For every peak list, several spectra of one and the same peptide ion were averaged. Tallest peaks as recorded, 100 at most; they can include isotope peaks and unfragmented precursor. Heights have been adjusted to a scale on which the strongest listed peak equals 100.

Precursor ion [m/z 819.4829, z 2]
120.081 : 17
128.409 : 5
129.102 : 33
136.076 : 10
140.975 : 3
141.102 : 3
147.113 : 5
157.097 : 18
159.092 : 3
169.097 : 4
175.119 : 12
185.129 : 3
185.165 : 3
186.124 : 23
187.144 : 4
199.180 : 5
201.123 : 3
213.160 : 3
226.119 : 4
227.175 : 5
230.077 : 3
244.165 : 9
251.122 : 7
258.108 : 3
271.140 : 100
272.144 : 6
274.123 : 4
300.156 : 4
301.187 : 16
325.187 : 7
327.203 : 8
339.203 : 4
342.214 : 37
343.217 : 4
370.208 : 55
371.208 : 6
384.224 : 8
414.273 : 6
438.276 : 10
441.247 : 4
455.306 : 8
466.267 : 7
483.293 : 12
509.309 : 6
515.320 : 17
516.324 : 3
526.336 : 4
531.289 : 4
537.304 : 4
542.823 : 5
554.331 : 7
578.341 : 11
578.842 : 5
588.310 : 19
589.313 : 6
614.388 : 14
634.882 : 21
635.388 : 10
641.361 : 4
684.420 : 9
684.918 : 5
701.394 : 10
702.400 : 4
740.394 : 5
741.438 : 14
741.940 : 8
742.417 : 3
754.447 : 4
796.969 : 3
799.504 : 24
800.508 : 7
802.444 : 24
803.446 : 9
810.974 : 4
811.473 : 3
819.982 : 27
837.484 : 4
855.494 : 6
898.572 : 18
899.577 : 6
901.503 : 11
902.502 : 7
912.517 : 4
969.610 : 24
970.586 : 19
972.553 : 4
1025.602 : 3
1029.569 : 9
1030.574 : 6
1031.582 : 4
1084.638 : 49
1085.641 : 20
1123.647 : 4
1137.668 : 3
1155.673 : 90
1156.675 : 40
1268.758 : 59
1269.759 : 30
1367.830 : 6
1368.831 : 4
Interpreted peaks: y3 +PKG 301.187 | y8 799.504 | y9 +V 898.572 | y10 +A 969.610 | y11 +D 1084.638 | y11++ 542.823 | y12 +A 1155.673 | y12++ 578.341 | y13 +L 1268.758 | y13++ 634.882 | y14 +V 1367.830 | y14++ 684.420 | y15++ +N 741.438 | b2 +GV 157.097 | b3 +N 271.140 | b4 +V 370.208 | b5 +L 483.293 | b6 +A 554.331 | b8 +DA 740.394 | y2-H2O 186.124 | y12-H2O 1137.668 | b5-NH3 466.267 | b6-NH3 537.304 | a2 129.102 | a4 342.214 | a6 526.336 | parent-NH3++ 810.974 | internal LA 185.129 | internal VL-CO 185.165 | internal VT 201.123 | internal VL 213.160 | internal ADA 258.108 | internal LAD 300.156 | internal NVL 327.203 | b3 isotope 272.144 | a4 isotope 343.217 | b4 isotope 371.208 | y12++ isotope 578.842 | y13++ isotope 635.388 | y14++ isotope 684.918 | y15++ isotope 741.940 | y8 isotope 800.508 | parent-NH3++ isotope 811.473 | y9 isotope 899.577 | y11 isotope 1085.641 | y12 isotope 1156.675 | y13 isotope 1269.759 | y14 isotope 1368.831
First choice: GVNVLADAVKVTLGPKG, 98%
Elemental formula: C73H128N20O22 | Theoretical neutral mass: 1636.9512 Da

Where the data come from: This one is from Escherichia coli. MS/MS fragmentation: HCD.